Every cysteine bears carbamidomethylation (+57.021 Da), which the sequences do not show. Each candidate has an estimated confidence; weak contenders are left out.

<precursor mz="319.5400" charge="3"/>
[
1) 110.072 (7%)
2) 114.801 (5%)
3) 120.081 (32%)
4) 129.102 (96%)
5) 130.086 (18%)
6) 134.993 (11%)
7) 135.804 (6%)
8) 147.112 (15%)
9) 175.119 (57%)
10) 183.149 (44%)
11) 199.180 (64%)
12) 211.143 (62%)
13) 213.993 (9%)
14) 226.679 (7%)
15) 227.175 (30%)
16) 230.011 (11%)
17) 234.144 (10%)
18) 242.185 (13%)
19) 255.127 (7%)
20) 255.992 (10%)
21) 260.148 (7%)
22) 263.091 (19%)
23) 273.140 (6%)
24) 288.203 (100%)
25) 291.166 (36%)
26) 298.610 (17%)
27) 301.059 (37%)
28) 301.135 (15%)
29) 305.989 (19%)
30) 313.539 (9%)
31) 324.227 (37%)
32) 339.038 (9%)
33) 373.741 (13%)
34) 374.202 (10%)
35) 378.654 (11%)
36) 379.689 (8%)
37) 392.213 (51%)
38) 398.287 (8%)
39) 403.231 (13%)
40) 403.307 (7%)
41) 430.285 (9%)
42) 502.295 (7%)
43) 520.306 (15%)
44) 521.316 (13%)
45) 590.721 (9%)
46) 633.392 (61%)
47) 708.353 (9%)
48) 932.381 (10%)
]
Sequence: PLILKTGSK
Posterior probability: 90%
Modified residues: none | Formula: C44H81N11O12 | Theoretical neutral mass: 955.6066 Da | Precursor mass error: -8.8 ppm | Taxon: Homo sapiens | Stretches of unproven order: none
Peak annotations:
m/z 129.102: y1-H2O
m/z 130.086: y1-NH3
m/z 147.112: y1
m/z 183.149: a2
m/z 211.143: b2
m/z 234.144: y2
m/z 291.166: y3
m/z 313.539: prec-H2O+++
m/z 324.227: b3
m/z 373.741: y7++
m/z 374.202: y4-H2O
m/z 392.213: y4
m/z 430.285: y8++
m/z 502.295: y5-H2O
m/z 520.306: y5
m/z 633.392: y6

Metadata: Organism of origin: Homo sapiens. Proteins were digested with trypsin. Which fragmentation method? HCD.